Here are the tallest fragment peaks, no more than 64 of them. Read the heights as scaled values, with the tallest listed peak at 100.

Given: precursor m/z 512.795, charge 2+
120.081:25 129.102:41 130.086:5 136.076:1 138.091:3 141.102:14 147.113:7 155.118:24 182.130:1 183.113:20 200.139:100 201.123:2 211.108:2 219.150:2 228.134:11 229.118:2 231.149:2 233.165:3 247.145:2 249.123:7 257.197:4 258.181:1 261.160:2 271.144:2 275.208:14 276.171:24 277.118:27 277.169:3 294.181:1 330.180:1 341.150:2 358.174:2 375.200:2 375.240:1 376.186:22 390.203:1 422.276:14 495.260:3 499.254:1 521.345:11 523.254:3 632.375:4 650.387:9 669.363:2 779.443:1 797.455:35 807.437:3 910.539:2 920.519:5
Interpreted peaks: 120.081 -> imm. F, 129.102 -> y(1)-H2O, 130.086 -> y(1)-NH3, 147.113 -> y(1), 200.139 -> a(2), 201.123 -> internal EV-CO, 211.108 -> b(2)-NH3, 219.150 -> internal VF-CO, 228.134 -> b(2), 229.118 -> internal EV, 233.165 -> internal IF-CO, 247.145 -> internal VF, 249.123 -> internal FE-CO, 257.197 -> y(2)-H2O, 258.181 -> y(2)-NH3, 261.160 -> internal IF, 275.208 -> y(2), 276.171 -> internal FK, 277.118 -> internal FE, 358.174 -> b(3)-NH3, 375.200 -> b(3), 375.240 -> internal VFK, 376.186 -> internal FEV, 390.203 -> internal IFE, 422.276 -> y(3), 521.345 -> y(4), 523.254 -> internal FEVF, 632.375 -> y(5)-H2O, 650.387 -> y(5), 779.443 -> y(6)-H2O, 797.455 -> y(6), 910.539 -> y(7)
Suggested sequence: NIFEVFKK
Confidence in the match: 0.99
Calculated mass: 1023.5753 Da
Bonds covered: 7 of 7
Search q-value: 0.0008
Precursor neutral mass: 1023.575 Da

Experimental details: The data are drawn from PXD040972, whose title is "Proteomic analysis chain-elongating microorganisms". Sample conditions: organism: Clostridium kluyveri-dominated enrichment culture; material: cell pellet; medium: mineral medium. Proteolysis: trypsin. These are HCD spectra acquired on Q Exactive.